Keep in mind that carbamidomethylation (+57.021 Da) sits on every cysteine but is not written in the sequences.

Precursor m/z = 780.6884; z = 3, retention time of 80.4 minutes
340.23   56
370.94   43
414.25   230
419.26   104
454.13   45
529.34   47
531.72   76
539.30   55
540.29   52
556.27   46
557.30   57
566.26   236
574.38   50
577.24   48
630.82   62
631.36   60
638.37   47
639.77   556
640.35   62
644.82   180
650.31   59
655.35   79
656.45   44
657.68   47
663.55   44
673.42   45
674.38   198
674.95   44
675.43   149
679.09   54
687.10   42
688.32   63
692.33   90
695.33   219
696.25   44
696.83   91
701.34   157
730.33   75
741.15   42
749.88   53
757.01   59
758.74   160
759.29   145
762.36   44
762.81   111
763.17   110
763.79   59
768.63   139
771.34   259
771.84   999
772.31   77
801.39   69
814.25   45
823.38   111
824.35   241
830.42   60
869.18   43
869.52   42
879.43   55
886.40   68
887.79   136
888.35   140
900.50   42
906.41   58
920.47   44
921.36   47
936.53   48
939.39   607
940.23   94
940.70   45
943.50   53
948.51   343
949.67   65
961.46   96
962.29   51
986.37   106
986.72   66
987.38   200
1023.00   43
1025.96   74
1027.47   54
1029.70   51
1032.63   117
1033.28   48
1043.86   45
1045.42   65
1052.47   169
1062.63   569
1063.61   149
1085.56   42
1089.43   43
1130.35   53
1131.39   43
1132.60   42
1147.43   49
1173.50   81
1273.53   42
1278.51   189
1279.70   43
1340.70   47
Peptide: LKAESGGSAFNPELDEEFEDR
Estimated probability: 99%
Other possibilities: none
Chemical formula: C100H150N26O39; Calculated mass: 2339.0553 Da; Protein: Matrin-type domain-containing protein (AB1Y20_013975, A0AB34II01); Position in protein: 469-489; Observed mass: 2339.043 Da; Order not shown by the fragments: L1-S5, G6-S8, P12-E13, D20-R21
Matched peaks: a4+ (414.25), y3+ (419.26), b5+ (529.34), y4+ (566.26), y10++ (639.77), b13++ (644.82), b14-H2O++ (692.33), y5+ (695.33), y5+ 13C (696.25), y11++ (696.83), b14++ (701.34), b8+ (730.33), b15++ (758.74), b9+ (801.39), b16++ (823.38), y6+ (824.35), b17++ (888.35), y16++ (906.41), y7-H2O+ (921.36), y7+ (939.39), y7+ 13C (940.23), b10+ (948.51), b10+ 13C (949.67), b18++ (961.46), b19++ (1025.96), y8+ (1052.47), b11+ (1062.63), b11+ 13C (1063.61), y10+ (1278.51), y10+ 13C (1279.70)

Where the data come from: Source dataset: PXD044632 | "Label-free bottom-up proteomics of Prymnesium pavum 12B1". Organism of origin: Prymnesium parvum. Experimental condition: strain: 12B1; material: lyophilized cell pellet; extract: tryptic peptides (urea/SDS lysate). The sample was digested using trypsin. MS2 spectra: CID, acquired on Orbitrap Fusion. Low-resolution MS/MS; allow 0.5 m/z on fragment masses.